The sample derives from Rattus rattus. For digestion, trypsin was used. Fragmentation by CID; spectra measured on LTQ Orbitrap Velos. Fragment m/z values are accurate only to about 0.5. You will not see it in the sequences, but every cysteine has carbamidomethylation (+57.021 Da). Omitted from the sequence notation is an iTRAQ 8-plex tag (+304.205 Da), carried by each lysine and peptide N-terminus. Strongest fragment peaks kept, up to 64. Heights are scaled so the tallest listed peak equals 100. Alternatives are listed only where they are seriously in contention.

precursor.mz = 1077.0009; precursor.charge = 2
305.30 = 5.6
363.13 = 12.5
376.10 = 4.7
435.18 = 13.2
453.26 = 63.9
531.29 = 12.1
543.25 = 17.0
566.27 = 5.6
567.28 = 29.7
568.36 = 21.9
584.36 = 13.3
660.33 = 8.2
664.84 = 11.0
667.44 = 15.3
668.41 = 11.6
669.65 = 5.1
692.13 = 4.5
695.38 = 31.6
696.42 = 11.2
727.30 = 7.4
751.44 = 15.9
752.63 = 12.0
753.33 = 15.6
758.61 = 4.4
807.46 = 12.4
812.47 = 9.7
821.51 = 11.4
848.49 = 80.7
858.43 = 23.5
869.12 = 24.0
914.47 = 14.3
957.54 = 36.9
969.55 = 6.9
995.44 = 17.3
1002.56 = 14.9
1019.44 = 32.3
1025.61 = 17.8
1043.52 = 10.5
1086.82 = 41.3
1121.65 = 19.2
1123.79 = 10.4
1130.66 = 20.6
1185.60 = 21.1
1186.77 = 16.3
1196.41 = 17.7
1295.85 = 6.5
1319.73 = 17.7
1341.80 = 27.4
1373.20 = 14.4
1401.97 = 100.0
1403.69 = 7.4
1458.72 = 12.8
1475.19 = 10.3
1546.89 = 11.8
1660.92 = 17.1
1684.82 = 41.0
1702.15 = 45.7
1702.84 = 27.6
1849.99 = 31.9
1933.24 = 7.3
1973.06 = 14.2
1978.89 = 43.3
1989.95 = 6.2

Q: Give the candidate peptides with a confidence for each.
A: FNEYVEVTDSPDYDR
Reliability: very strong, 99%
Runners-up: none close

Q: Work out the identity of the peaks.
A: y3 = 453.26, y10 = 1196.41, y11 = 1295.85, y12 = 1458.72, y14 = 1702.15, b2 = 566.27, b3 = 695.38, b4 = 858.43, b5 = 957.54, b6 = 1086.82, b7 = 1185.60, b9 = 1401.97, b14 = 1978.89, y3-H2O = 435.18, y14-NH3 = 1684.82, a3 = 667.44, b3 M+1 = 696.42, b7 M+1 = 1186.77

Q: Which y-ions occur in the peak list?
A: y3, y10, y11, y12 and y14.

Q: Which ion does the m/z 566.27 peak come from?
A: The peak at m/z 566.27 belongs to b2, i.e. the first 2 residues (FN), charge 1+.

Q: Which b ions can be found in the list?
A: b2, b3, b4, b5, b6, b7, b9 and b14.